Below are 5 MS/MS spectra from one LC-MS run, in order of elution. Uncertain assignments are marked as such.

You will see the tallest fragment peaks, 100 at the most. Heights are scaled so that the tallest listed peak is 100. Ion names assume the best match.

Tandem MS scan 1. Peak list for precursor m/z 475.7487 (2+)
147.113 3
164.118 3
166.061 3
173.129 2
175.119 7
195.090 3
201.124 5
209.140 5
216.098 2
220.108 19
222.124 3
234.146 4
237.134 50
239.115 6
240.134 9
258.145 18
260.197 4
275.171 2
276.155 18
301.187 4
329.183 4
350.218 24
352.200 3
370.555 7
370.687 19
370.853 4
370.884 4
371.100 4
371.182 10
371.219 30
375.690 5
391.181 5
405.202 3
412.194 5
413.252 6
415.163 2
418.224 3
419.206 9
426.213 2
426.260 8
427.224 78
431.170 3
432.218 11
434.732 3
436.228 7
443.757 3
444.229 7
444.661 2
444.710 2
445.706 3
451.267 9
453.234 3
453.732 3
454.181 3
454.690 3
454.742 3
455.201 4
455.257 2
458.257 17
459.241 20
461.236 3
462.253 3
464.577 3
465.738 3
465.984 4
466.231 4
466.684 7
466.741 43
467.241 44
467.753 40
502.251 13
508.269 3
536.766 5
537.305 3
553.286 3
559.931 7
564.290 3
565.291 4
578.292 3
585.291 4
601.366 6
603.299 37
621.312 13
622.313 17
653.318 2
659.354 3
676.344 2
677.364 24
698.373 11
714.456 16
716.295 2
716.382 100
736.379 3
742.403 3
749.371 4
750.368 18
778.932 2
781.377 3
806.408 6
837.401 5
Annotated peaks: -
Possible identities: unidentified
Neutral mass: 949.483 Da
A peptide near this m/z would explain some peaks: LSGAGGAGGFR, 2+, precursor 475.25. Ions: y1 175.119, b2 201.124, b3 258.145, b4 329.183, y4 436.228, y6 564.290, y7 621.312, y9 749.371

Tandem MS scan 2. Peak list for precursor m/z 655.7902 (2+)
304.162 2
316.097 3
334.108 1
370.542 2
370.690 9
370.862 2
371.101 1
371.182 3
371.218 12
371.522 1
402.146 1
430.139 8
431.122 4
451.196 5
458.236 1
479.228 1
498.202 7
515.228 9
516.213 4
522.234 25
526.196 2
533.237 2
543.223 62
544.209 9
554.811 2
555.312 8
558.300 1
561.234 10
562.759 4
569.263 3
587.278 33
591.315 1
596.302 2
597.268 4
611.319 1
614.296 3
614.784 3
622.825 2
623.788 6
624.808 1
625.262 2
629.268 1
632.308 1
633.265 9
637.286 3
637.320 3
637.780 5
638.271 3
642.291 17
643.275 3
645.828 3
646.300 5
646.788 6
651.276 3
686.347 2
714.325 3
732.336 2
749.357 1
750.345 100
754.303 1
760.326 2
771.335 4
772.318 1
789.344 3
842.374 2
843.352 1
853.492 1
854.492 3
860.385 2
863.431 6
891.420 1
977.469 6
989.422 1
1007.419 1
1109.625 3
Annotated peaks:
  304.162 y2
  451.196 y3
  522.234 y4
  651.276 y5
  750.345 y6
  863.431 y7
  977.469 y8
  562.759 y9++
  334.108 b3
  561.234 b5
  789.344 b7
  860.385 b8
  1007.419 b9
  458.236 y4-CH4SO
  587.278 y5-CH4SO
  633.265 y5-H2O
  686.347 y6-CH4SO
  732.336 y6-H2O
  316.097 b3-H2O
  430.139 b4-H2O
  431.122 b4-NH3
  543.223 b5-H2O
  544.209 b5-NH3
  596.302 b6-CH4SO
  642.291 b6-H2O
  643.275 b6-NH3
  771.335 b7-H2O
  772.318 b7-NH3
  842.374 b8-H2O
  843.352 b8-NH3
  533.237 a5
  623.788 parent-CH4SO++
  646.788 parent-H2O++
Possible identities:
1) EGM(+15.99)NIVEAM(+15.99)ER - high
Modified residues: oxidation on M3 and oxidation on M9; Error: +1.2 ppm; Neutral mass: 1309.566 Da

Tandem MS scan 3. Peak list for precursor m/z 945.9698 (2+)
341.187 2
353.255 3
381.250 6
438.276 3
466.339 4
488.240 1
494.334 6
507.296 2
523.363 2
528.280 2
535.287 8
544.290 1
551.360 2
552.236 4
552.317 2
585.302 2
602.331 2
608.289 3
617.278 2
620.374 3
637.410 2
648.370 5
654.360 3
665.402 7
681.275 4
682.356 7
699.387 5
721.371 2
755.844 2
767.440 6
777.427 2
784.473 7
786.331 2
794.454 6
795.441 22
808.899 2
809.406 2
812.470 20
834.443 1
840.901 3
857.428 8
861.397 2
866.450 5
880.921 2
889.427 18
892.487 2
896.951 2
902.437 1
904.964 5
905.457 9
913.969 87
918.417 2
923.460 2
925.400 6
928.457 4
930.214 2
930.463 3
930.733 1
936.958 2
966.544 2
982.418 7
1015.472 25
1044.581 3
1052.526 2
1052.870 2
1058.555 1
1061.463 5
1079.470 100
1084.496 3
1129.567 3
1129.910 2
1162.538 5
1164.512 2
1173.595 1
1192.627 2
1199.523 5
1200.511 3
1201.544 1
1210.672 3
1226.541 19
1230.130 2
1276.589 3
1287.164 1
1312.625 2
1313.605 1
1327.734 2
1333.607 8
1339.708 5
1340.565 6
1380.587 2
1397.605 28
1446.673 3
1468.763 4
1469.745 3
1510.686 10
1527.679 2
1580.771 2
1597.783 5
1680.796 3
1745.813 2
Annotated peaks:
  552.236 y4
  681.275 y5
  925.400 y7
  982.418 y8
  1079.470 y9
  1226.541 y10
  1340.565 y11
  1397.605 y12
  1510.686 y13
  755.844 y13++
  1680.796 y15
  840.901 y15++
  889.427 y16++
  381.250 b4
  494.334 b5
  551.360 b6
  665.402 b7
  812.470 b8
  966.544 b10
  1210.672 b12
  1339.708 b13
  1468.763 b14
  1597.783 b15
  617.278 y5-CH4SO
  861.397 y7-CH4SO
  918.417 y8-CH4SO
  1015.472 y9-CH4SO
  1061.463 y9-H2O
  1162.538 y10-CH4SO
  1276.589 y11-CH4SO
  1333.607 y12-CH4SO
  1380.587 y12-NH3
  808.899 y15-CH4SO++
  857.428 y16-CH4SO++
  880.921 y16-NH3++
  648.370 b7-NH3
  794.454 b8-H2O
  795.441 b8-NH3
  892.487 b9-NH3
  1580.771 b15-NH3
  353.255 a4
  466.339 a5
  523.363 a6
  784.473 a8
  913.969 parent-CH4SO++
  936.958 parent-H2O++
  552.317 int. PGLLGN
  809.406 y15-CH4SO++ isotope
Possible identities:
1) LPGLLGNFPGPFEEEM(+15.99)K - high
Modified residues: oxidation on M16; Error: +0.9 ppm; Neutral mass: 1889.925 Da

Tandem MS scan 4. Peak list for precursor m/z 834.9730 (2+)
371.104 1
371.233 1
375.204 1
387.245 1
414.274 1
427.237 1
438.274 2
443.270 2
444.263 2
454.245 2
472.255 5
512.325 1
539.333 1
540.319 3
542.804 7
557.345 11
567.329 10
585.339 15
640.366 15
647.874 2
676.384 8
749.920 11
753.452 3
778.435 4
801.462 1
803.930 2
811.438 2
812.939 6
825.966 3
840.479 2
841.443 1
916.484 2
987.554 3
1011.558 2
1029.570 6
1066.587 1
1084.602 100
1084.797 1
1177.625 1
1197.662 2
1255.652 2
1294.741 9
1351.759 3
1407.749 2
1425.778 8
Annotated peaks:
  414.274 y4
  640.366 y6
  753.452 y7
  840.479 y8
  987.554 y9
  1084.602 y10
  542.804 y10++
  1294.741 y12
  647.874 y12++
  1351.759 y13
  676.384 y13++
  749.920 y14++
  778.435 y15++
  375.204 b4
  472.255 b5
  585.339 b6
  916.484 b9
  1029.570 b10
  1425.778 b14
  1066.587 y10-H2O
  454.245 b5-H2O
  567.329 b6-H2O
  1011.558 b10-H2O
  1407.749 b14-H2O
  444.263 a5
  557.345 a6
  825.966 parent-H2O++
Possible identities:
1) IGFGPIPFSLPEGLPK - high
Modified residues: none; Error: +1.7 ppm; Neutral mass: 1667.931 Da

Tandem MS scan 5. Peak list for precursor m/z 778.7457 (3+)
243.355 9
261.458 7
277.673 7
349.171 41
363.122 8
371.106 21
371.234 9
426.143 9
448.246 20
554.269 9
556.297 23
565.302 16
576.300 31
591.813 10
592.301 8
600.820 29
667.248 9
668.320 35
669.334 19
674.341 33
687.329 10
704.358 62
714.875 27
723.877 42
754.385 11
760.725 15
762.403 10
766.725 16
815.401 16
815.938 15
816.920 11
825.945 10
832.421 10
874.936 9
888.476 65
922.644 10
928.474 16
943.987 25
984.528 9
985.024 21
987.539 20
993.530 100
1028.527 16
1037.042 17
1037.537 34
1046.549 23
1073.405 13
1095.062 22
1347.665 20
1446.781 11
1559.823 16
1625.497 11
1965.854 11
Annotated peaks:
  349.171 y3
  448.246 y4
  576.300 y5
  704.358 y6
  888.476 y8
  987.539 y9
  832.421 b7
  1046.549 b9
  1347.665 b12
  1559.823 b14
  687.329 y6-NH3
  816.920 y15-NH3++
  1095.062 y20-NH3++
  668.320 b6-NH3
  815.401 b7-NH3
  928.474 b8-NH3
  1028.527 b9-H2O
Possible identities:
1) QITDNIFLTTAEVIAQQVSDK - fairly high
Modified residues: none; Error: +1.6 ppm; Neutral mass: 2333.215 Da

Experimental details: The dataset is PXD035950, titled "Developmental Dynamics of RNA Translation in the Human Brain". Species: Homo sapiens. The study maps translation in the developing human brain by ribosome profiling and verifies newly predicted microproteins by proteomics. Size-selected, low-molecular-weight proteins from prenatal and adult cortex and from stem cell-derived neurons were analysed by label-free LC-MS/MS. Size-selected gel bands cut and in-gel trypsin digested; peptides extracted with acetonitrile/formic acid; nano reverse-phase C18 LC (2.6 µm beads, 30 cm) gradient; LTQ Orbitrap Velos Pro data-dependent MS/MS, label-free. enzyme=trypsin. The measurements used LTQ Orbitrap Velos as the mass spectrometer and CID for fragmentation.